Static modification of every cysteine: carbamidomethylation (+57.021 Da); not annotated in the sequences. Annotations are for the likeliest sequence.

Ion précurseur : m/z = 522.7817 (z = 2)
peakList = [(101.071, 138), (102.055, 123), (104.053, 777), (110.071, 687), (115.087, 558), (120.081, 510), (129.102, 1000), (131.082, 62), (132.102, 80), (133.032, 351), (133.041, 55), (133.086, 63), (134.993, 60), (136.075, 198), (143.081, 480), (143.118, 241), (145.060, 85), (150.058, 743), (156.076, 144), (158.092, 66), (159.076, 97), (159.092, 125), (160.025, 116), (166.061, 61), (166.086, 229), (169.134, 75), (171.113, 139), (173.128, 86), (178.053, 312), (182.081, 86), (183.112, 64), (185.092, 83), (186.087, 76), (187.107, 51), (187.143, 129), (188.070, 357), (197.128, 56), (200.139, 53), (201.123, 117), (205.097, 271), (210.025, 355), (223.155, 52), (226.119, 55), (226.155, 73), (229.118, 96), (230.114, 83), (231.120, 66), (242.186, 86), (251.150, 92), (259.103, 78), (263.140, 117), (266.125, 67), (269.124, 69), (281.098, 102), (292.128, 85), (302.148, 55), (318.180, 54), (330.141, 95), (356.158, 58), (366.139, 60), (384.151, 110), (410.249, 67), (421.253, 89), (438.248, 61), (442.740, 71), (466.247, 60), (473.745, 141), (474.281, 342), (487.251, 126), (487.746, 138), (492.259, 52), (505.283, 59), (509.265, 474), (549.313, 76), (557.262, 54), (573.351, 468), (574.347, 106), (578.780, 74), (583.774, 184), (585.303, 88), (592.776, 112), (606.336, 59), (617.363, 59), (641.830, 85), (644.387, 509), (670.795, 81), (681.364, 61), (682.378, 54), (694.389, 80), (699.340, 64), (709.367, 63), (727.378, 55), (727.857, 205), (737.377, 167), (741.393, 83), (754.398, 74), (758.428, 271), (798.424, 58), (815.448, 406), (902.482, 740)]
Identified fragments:
mz,ion
902.482,y8+
115.087,a2+
644.387,y5+
143.081,b2+
573.351,y4+
815.448,y7+
474.281,y3+
758.428,y6+
205.097,y1+
159.092,W immonium
384.151,b5-NH3+
330.141,int(ASGN)
230.114,b3+
259.103,int(SGN)
442.740,y8-H2O++
269.124,b4-H2O+
709.367,b8-H2O+
798.424,y7-NH3+
727.378,b8+
318.180,y2+
Top hit: AASGNAVRIW
ID confidence: 99%
Could also be: none
Molecular formula: C46H73N15O13; Precursor error: -2.3 ppm; Intensity explained: 29%; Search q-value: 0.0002; From protein: Kinesin-like protein KIF21B (KIF21B, O75037); Protein positions: 1429-1438; Observed mass: 1043.549 Da; Residues the ladder does not order: none

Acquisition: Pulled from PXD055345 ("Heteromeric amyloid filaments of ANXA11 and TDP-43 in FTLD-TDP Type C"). The sample analysed here came from Homo sapiens. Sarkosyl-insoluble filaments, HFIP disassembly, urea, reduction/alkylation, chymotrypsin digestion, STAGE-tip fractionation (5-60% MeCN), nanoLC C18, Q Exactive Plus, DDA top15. Recorded for this sample: material: prefrontal cortex, sarkosyl-insoluble filament extract; clinical group: FTLD-TDP type C; extract: sarkosyl-insoluble, chymotrypsin digest; fraction: 4. Digested with chymotrypsin. Spectra were recorded on Q Exactive Plus using HCD fragmentation.